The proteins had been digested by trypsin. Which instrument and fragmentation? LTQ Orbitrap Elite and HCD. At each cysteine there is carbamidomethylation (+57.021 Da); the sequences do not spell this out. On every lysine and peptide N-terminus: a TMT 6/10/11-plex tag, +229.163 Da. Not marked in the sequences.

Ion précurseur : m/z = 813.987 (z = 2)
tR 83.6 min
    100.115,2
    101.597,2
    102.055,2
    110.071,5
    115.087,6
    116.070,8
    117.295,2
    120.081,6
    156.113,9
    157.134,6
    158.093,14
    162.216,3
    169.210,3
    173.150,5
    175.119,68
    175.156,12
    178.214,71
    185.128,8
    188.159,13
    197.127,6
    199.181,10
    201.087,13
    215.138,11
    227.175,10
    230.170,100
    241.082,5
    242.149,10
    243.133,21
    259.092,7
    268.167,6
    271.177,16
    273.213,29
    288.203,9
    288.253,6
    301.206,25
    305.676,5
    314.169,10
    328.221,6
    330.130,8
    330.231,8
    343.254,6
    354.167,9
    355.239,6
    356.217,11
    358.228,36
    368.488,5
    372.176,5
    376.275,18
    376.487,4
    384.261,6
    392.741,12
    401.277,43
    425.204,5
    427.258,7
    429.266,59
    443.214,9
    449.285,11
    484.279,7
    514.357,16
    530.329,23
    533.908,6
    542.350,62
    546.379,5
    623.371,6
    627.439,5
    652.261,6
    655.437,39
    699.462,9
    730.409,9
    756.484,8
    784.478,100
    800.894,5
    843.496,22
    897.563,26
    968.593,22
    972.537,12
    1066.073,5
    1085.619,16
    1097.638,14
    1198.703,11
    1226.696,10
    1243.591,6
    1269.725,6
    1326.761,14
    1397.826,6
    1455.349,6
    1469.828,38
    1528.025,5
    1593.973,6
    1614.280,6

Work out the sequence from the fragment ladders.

Taking the precursor at m/z 813.987 with its charge of 2+, we get a neutral mass of 1625.959 Da.

Start at 19.018 (water plus a proton) and follow the y series from the C-terminus:
y1 175.119: +156.101 = R
y2 288.203: +113.084 = L/I
y4 530.329: +242.126 = tentatively E + L/I, order unknown
y6 730.409: +200.080 = tentatively A + E, order unknown
y7 843.496: +113.087 = L/I
y8 972.537: +129.041 = E
y9 1085.619: +113.082 = L/I
y10 1198.703: +113.084 = L/I
y ion 1326.761: +128.058 = tentatively Q, or A + G, order unknown
MH+ - last y ion: 300.21 = A with the terminal +229.16

b ladder, read from the N-terminal end, beginning with a proton (1.007):
b1 301.206: +300.199 = A with the terminal +229.16
b2 358.228: +57.022 = G
b3 429.266: +71.038 = A
b4 542.350: +113.084 = L/I
b5 655.437: +113.087 = L/I
b6 784.478: +129.041 = E
b7 897.563: +113.085 = L/I
b8 968.593: +71.030 = A
b9 1097.638: +129.045 = E

Combined: AGALLELAE[242.126]LR. These steps give only the mass of each gap. L stands for leucine or isoleucine, which have the same mass.

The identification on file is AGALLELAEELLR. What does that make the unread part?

242.126 Da is EL, whose residues add up to 242.127.
Calculated mass 1625.956 Da; observed 1625.959 Da.

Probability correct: 99%
Marked peaks: 102.06: imm. E, 157.13: internal AL-CO, 158.09: y1-NH3, 175.12: y1, 185.13: internal AL, 199.18: internal LL-CO, 201.09: internal AE, 215.14: internal LE-CO, 227.18: internal LL, 230.17: intact tag, 241.08: internal EE-H2O, 242.15: internal GAL, 243.13: internal LE, 259.09: internal EE, 271.18: y2-NH3, 273.21: a1, 288.20: y2, 301.21: b1, 314.17: internal ELA, 330.13: internal AEE, 330.23: a2, 354.17: internal EEL-H2O, 356.22: internal LLE, 358.23: b2, 372.18: internal EEL, 384.26: y3-NH3, 427.26: internal ALLE, 429.27: b3, 443.21: internal ELAE, 514.36: a4, 530.33: y4, 542.35: b4, 627.44: a5, 655.44: b5, 730.41: y6, 756.48: a6, 784.48: b6, 843.50: y7, 897.56: b7, 968.59: b8, 972.54: y8, 1085.62: y9, 1097.64: b9, 1198.70: y10, 1326.76: y12